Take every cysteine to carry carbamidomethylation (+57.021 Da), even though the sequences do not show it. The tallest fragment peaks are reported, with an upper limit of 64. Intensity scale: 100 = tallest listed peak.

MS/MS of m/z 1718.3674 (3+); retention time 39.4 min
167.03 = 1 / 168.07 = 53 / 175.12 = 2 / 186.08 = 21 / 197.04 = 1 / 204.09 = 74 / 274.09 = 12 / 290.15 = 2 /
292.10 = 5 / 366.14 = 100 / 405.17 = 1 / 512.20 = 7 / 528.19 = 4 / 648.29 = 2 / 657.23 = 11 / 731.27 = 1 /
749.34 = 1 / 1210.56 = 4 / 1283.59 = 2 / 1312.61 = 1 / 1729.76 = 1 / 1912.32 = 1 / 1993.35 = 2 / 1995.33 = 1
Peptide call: SLGSGGSVSQLFSNFTGSVDDR carrying about 2936 Da of N-glycan of unsettled composition, probability 0.90
Observed mass: 5152.080 Da
Fragment matches: 168.07 (oxonium HexNAc-2H2O), 175.12 (y1), 186.08 (oxonium HexNAc-H2O), 204.09 (oxonium HexNAc), 274.09 (oxonium NeuAc-H2O), 290.15 (y2), 292.10 (oxonium NeuAc), 366.14 (oxonium HexHexNAc), 405.17 (y3), 512.20 (oxonium HexHexNAcFuc), 528.19 (oxonium Hex2HexNAc), 648.29 (y6), 657.23 (oxonium HexHexNAcNeuAc), 749.34 (y7), 1210.56 (Y1 2+), 1283.59 (Y1+Fuc 2+)

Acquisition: Digest: trypsin. Peptides were fragmented with HCD.